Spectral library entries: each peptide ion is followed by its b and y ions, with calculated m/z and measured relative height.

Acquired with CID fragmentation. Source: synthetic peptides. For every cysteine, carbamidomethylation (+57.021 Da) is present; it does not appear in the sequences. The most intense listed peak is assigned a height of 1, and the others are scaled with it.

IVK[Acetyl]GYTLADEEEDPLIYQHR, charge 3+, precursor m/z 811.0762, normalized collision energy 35
383.265;0.110(b3) 409.245;0.010(b7^2+) 440.236;0.020(y3) 463.764;0.080(y7^2+) 521.277;0.020(y8^2+) 585.799;0.010(y9^2+) 603.300;0.110(y4) 650.320;0.010(y10^2+) 695.840;0.010(b12^2+) 704.398;0.030(b6)
714.841;0.050(y11^2+) 716.384;0.060(y5) 772.355;0.070(y12^2+) 801.880;0.220(b14^2+) 829.468;0.010(y6) 864.415;0.060(y14^2+) 888.519;0.020(b8) 914.939;0.200(y15^2+) 926.521;0.110(y7) 996.471;0.150(y16^2+)
1003.546;0.010(b9) 1024.982;1.000(y17^2+) 1041.548;0.020(y8) 1110.034;0.750(y18^2+) 1129.055;0.010(b19^2+) 1159.569;0.030(y19^2+) 1299.633;0.010(y10) 1428.675;0.020(y11) 1505.701;0.020(b13)

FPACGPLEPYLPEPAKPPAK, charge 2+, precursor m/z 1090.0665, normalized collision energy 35
315.203;0.020(y3) 412.255;0.330(y4) 476.196;0.040(b4) 524.313;0.020(y10^2+) 533.218;0.020(b5) 540.350;0.030(y5) 654.372;0.020(y12^2+) 708.440;0.220(y7) 743.354;0.050(b7) 775.435;0.010(y14^2+)
823.961;0.040(y15^2+) 837.483;0.010(y8) 852.472;0.070(y16^2+) 872.397;0.460(b8) 884.442;0.020(b16^2+) 932.969;0.250(b17^2+) 934.536;0.430(y9) 968.006;0.150(y18^2+) 969.450;0.070(b9) 981.495;0.020(b18^2+)
1016.532;0.150(y19^2+) 1047.620;0.120(y10) 1132.513;0.070(b10) 1210.683;0.020(y11) 1245.597;0.340(b11) 1307.736;1.000(y12) 1436.778;0.100(y13) 1471.693;0.170(b13) 1639.782;0.060(b15) 1646.915;0.070(y15)
1703.937;0.070(y16) 1767.877;0.290(b16) 1863.967;0.020(y17) 1864.930;0.010(b17) 1935.004;0.020(y18)

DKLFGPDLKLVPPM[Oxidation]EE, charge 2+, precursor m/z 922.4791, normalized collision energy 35
504.282;0.020(b4) 521.191;0.030(y4) 561.303;0.020(b5) 618.244;0.730(y5) 717.312;0.030(y6) 773.383;0.060(b7) 784.431;0.030(b14^2+) 848.953;0.070(b15^2+) 864.966;0.070(y15^2+) 886.467;0.020(b8)
958.491;0.020(y8) 1014.562;0.020(b9) 1071.575;0.070(y9) 1127.646;0.020(b10) 1226.714;1.000(b11) 1283.655;0.050(y11) 1323.767;0.030(b12) 1340.677;0.080(y12) 1487.745;0.040(y13) 1600.829;0.010(y14)

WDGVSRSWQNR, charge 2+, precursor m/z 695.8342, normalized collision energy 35
545.235;1.000(b5) 603.300;0.020(y4) 690.332;0.020(y5) 1102.506;0.010(b9) 1216.549;0.020(b10)

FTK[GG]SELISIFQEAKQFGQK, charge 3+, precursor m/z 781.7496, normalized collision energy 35
332.193;0.020(y3) 403.730;0.020(y7^2+) 479.261;0.030(y4) 491.261;0.070(b3) 532.280;0.020(y9^2+) 578.293;0.030(b4) 605.814;0.040(y10^2+) 607.320;0.050(y5) 662.356;0.040(y11^2+) 704.877;0.010(b11^2+)
705.872;0.100(y12^2+) 707.336;0.050(b5) 735.415;0.040(y6) 762.414;0.160(y13^2+) 769.398;0.070(b12^2+) 806.452;0.040(y7) 818.956;0.140(y14^2+) 820.420;0.050(b6) 868.965;0.020(b14^2+) 883.478;0.180(y15^2+)
926.994;1.000(y16^2+) 932.994;0.020(b15^2+) 933.504;0.050(b7) 935.495;0.060(y8) 1020.536;0.020(b8) 1035.039;0.020(b17^2+) 1048.063;0.360(y17^2+) 1063.553;0.040(y9) 1098.587;0.040(y18^2+) 1133.620;0.010(b9)
1210.621;0.040(y10) 1410.738;0.010(y12)

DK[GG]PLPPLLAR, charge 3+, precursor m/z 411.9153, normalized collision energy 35
175.119;0.030(y1) 246.156;0.040(y2) 284.658;0.020(b4^2+) 285.192;0.050(y5^2+) 333.184;1.000(b5^2+) 358.172;0.030(b2) 359.240;0.140(y3) 381.711;0.130(b6^2+) 438.787;0.180(y8^2+) 455.225;0.030(b3)
472.324;0.080(y4) 494.795;0.080(b8^2+) 530.313;0.130(b9^2+) 568.309;0.320(b4) 569.377;0.580(y5) 665.362;0.030(b5) 666.430;0.070(y6)